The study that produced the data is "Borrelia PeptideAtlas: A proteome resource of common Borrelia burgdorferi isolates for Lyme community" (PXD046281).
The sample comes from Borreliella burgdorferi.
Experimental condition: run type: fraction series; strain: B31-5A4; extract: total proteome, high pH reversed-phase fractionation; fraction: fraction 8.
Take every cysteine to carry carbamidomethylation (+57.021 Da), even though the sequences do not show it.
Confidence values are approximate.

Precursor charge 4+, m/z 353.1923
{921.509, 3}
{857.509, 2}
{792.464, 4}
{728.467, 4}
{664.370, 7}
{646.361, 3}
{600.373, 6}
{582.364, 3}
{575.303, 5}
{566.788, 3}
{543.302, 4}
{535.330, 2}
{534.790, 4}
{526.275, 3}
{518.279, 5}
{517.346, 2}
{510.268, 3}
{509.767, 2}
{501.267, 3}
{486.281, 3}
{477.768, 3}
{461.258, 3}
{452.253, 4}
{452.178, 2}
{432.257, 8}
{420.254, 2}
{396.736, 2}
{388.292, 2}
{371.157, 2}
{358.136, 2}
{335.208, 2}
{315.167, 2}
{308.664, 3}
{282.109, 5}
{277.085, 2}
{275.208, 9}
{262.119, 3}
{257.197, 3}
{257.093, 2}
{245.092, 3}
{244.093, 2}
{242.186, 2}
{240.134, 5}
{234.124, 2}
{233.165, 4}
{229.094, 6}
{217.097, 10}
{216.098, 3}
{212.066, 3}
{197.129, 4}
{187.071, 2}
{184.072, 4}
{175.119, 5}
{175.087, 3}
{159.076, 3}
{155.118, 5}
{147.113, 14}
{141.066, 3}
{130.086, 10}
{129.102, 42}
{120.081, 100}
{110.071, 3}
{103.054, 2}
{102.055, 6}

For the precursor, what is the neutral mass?
Result 1408.740 Da; calc: (m/z − 1.00728) × 4.

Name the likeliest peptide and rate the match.
- LFNNEKEM[Oxidation]IKK (firm)

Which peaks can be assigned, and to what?
- y1, 147.113
- y2, 275.208
- y3, 388.292
- y4, 535.330
- y5, 664.370
- y6, 792.464
- y6^2, 396.736
- y7, 921.509
- y7^2, 461.258
- y8^2, 518.279
- y9^2, 575.303
- y1-H2O, 129.102
- y1-NH3, 130.086
- y2-H2O, 257.197
- y5-CH4SO, 600.373
- y5-H2O, 646.361
- y6-CH4SO, 728.467
- y7-CH4SO, 857.509
- y7-H2O^2, 452.253
- y8-CH4SO^2, 486.281
- y8-NH3^2, 509.767
- y9-CH4SO^2, 543.302
- y9-NH3^2, 566.788
- a2, 233.165
- internal NE-CO, 216.098
- internal NN, 229.094
- internal FN-CO, 234.124
- internal IK, 242.186
- internal NE, 244.093
- internal FN, 262.119
- internal EM[Oxidation], 277.085
- internal NNE, 358.136
- imm E, 102.055
- imm F, 120.081